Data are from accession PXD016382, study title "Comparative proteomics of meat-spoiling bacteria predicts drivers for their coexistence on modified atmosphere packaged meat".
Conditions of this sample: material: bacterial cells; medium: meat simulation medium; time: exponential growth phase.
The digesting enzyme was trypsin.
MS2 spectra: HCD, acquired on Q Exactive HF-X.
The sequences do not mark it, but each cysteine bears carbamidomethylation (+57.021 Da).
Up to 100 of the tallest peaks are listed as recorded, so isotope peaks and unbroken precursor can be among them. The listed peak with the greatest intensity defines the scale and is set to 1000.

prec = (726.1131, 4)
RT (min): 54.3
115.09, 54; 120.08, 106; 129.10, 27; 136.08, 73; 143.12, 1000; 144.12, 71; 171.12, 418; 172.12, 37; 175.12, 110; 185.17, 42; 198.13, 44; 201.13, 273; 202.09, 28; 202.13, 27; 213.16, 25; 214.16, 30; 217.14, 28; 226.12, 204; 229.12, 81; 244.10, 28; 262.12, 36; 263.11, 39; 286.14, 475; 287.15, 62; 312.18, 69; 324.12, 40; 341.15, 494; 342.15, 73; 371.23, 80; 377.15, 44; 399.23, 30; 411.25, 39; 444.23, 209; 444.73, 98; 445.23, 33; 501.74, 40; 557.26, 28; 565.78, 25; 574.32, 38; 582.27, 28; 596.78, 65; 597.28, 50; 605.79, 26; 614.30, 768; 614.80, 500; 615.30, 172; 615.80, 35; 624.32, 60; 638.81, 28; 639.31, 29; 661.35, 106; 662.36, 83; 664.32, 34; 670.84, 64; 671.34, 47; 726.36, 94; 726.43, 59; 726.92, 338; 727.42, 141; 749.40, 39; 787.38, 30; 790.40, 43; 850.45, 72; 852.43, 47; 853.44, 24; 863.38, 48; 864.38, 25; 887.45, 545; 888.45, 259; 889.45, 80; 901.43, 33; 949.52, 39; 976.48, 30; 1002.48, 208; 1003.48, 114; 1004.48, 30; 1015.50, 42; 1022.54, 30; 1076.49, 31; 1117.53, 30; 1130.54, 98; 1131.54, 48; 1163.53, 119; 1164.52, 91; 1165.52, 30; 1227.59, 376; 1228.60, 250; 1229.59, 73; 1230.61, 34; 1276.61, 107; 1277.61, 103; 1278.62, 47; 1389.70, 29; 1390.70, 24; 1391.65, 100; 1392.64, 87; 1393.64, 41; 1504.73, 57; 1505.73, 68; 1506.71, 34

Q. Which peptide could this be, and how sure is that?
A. GLDISNVSHVYNFDIPQDPESYVHR [0.99]

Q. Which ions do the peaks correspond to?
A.
143.12 → a2
614.30 → y10^2+
887.45 → y7
614.80 → y10^2+ isotope
341.15 → internal PQD
286.14 → b3
171.12 → b2
1227.59 → y10
201.13 → internal IS
888.45 → y7 isotope
1228.60 → y10 isotope
444.23 → y7^2+
1002.48 → y8
226.12 → internal PQ
615.30 → y10^2+ 2nd isotope
1003.48 → y8 isotope
175.12 → y1
661.35 → y5
120.08 → imm. F
444.73 → y7^2+ isotope
1130.54 → y9
229.12 → internal LD
371.23 → a4
889.45 → y7 2nd isotope
136.08 → imm. Y
1229.59 → y10 2nd isotope
342.15 → internal PQD isotope
144.12 → a2 isotope
312.18 → y2
670.84 → y11^2+
287.15 → b3 isotope
1131.54 → y9 isotope
671.34 → y11^2+ isotope
198.13 → internal PQ-28
377.15 → internal NFD
790.40 → y6
501.74 → y8^2+
263.11 → internal FD
411.25 → y3
574.32 → y4
172.12 → b2 isotope
262.12 → internal NF
615.80 → y10^2+ 3rd isotope
445.23 → y7^2+ 2nd isotope
1022.54 → b10
399.23 → b4
1004.48 → y8 2nd isotope
202.09 → internal SN
244.10 → internal QD
557.26 → y9-17^2+
202.13 → internal IS isotope
605.79 → y10-17^2+
565.78 → y9^2+

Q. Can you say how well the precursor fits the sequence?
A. Expected m/z 726.1005; deviation +17.3 ppm.

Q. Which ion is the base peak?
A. Peak at m/z 143.12, assigned a2: the first 2 residues (GL), charge 1+, minus CO.

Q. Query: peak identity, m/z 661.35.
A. At m/z 661.35: y5, corresponding to the last 5 residues (SYVHR), charge 1+.